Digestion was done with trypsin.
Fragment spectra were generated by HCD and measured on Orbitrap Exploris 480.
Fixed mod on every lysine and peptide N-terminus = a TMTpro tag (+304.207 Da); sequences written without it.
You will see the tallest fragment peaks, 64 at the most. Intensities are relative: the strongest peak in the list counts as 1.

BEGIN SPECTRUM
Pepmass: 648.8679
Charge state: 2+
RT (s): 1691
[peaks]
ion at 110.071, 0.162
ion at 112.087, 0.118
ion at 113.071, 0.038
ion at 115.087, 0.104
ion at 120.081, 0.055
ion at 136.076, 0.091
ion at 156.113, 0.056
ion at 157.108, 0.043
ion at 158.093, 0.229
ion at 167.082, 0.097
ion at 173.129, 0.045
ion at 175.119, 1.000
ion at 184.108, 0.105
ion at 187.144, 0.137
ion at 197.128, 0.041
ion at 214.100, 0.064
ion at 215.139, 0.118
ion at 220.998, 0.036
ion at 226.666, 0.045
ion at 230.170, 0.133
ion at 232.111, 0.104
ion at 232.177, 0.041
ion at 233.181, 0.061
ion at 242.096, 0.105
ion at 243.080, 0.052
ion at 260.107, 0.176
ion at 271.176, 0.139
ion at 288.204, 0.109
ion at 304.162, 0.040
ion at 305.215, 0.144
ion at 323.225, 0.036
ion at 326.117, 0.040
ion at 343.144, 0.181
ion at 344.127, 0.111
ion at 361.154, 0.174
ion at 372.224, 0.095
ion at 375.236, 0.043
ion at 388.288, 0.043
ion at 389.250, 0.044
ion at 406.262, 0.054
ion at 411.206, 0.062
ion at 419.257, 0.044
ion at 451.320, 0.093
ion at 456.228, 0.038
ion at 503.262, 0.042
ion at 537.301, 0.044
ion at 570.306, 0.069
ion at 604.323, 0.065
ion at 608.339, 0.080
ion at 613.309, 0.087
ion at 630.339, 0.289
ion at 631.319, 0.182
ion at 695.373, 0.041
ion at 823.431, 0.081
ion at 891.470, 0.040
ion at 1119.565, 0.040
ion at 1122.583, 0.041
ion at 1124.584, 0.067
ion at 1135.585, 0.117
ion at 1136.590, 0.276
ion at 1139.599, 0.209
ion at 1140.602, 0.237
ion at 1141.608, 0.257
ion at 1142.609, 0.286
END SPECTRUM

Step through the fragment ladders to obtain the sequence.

For precursor m/z 648.8679 and charge 2+: neutral mass 1295.721 Da.

Take water plus a proton (19.018) as the start and read the y series from the C-terminus:
y1 175.119: +156.101 = R
y2 288.204: +113.085 = L/I
y3 375.236: +87.032 = S
y? 891.470: +516.234 = a stretch of undetermined residues
The whole peptide (MH+) lies 405.26 above the last y ion, matching T with the terminal +304.21

From the N-terminus, the b series, with one proton (1.007) as its origin:
b1 406.262: +405.255 = T with the terminal +304.21
b2 537.301: +131.039 = M
b3 608.339: +71.038 = A
b4 695.373: +87.034 = S
b5 823.431: +128.058 = Q

The complement of y 375.236 lies 99.07 from b 823.431: V

The peptide in the match is TMASQVSIR, at 1295.719 Da by calculation. The ladders do not distinguish L from I.

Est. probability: 99%
Fragment ions: 175.119 y1; 288.204 y2; 375.236 y3; 891.470 y8; 406.262 b1; 537.301 b2; 608.339 b3; 695.373 b4; 823.431 b5; 157.108 y1-H2O; 158.093 y1-NH3; 271.176 y2-NH3; 112.087 immonium R-NH3; 305.215 cleaved tag